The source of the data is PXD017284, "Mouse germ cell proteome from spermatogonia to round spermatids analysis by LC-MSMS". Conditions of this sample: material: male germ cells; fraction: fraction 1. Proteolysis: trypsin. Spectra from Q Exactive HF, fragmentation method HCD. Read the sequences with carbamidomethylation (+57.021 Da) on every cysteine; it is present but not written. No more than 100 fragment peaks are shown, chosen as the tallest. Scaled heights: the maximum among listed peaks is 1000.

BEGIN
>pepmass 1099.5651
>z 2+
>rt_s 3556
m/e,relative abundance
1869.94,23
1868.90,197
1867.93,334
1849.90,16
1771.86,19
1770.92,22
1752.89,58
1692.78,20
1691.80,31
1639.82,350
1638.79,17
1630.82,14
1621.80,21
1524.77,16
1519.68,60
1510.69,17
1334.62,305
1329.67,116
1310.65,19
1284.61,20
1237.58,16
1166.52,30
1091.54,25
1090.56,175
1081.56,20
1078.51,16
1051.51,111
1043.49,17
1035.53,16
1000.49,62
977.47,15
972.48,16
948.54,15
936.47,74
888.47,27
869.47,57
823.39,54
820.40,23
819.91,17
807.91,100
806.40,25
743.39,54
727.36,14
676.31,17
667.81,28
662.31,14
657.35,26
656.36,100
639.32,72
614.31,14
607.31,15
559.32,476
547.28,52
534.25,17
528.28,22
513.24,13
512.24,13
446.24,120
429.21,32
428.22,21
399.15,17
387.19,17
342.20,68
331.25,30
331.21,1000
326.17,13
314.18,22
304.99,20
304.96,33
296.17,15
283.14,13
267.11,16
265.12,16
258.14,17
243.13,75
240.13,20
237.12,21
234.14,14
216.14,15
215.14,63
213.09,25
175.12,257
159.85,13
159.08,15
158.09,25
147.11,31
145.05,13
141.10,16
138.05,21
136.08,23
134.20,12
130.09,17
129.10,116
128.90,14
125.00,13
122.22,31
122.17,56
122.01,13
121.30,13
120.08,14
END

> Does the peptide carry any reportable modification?
Yes, as follows: deamidation on N16.

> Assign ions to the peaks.
  331.21 y3
  559.32 y5
  1639.82 b14
  1867.93 b16
  175.12 y1
  1090.56 parent-H2O^2+
  446.24 y4
  1329.67 y12
  807.91 y14^2+
  243.13 b2
  342.20 b3
  215.14 a2
  1000.49 y9-NH3
  1752.89 b15
  869.47 b7
  743.39 y13^2+
  429.21 y4-NH3
  888.47 y8
  158.09 y1-NH3
  820.40 b14^2+
  314.18 y3-NH3
  528.28 int IEER
  1621.80 b14-H2O
  428.22 y4-H2O
  1310.65 b11
  1524.77 b13
  1849.90 b16-H2O
  1035.53 b9-H2O
  512.24 int EERP

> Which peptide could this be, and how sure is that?
EIVIEERPSQELTDLN(+0.98)GVR (prob. 99%)

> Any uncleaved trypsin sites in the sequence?
None were missed.

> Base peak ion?
The identity of the m/z 331.21 peak is y3: the last 3 residues (GVR), charge 1+.

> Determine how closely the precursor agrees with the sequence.
The mass error is -3.2 ppm, as the calculated m/z is 1099.5686.

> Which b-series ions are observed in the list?
b2, b3, b7, b11, b13, b14, b15 and b16.